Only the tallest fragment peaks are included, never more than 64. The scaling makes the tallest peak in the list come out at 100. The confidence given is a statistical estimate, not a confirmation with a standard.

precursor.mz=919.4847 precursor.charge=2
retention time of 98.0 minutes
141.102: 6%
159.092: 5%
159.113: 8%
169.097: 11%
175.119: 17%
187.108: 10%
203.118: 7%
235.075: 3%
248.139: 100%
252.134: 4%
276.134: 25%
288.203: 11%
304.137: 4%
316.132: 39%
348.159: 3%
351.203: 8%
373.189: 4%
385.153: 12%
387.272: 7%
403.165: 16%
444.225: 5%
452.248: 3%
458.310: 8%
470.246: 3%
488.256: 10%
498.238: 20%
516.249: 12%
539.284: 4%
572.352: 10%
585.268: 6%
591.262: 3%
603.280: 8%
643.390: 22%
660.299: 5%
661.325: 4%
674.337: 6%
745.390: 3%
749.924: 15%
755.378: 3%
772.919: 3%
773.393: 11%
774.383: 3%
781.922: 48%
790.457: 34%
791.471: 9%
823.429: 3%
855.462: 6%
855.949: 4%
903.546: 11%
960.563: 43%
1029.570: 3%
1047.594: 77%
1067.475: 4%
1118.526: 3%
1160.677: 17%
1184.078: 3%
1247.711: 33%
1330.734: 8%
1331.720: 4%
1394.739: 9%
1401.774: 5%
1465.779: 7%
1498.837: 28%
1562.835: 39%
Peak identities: 175.12 [y1 +R], 288.20 [y2 +L], 387.27 [y3 +V], 458.31 [y4 +A], 572.35 [y5 +N], 643.39 [y6 +A], 790.46 [y7 +F], 903.55 [y8 +L], 960.56 [y9 +G], 1047.59 [y10 +S], 1160.68 [y11 +L], 1247.71 [y12 +S], 1394.74 [y13 +M[Oxidation]], 1465.78 [y14 +A], 1562.84 [y15 +P], 781.92 [y15(2+)], 855.46 [y16(2+) +F], 276.13 [b2 +[Carbamidomethyl]-AF], 373.19 [b3 +P], 444.23 [b4 +A], 591.26 [b5 +M[Oxidation]], 1498.84 [y15-CH4SO], 749.92 [y15-CH4SO(2+)], 772.92 [y15-H2O(2+)], 248.14 [a2], 141.10 [int PA-CO], 169.10 [int PA], 235.08 [int M[Oxidation]S], 316.13 [int PAM[Oxidation]], 348.16 [int M[Oxidation]SL], 403.17 [int PAM[Oxidation]S], 516.25 [int PAM[Oxidation]SL], 603.28 [int PAM[Oxidation]SLS]
Putative peptide: [Carbamidomethyl]-AFPAM[Oxidation]SLSGLFANAVLR
How sure: 80%

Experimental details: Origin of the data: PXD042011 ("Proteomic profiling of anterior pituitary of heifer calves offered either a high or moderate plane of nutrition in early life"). The biological material was derived from Bos taurus. Sample details: material: anterior pituitary; time: 21 weeks of age. For digestion, trypsin was used. MS/MS on Q Exactive HF, fragmentation by HCD.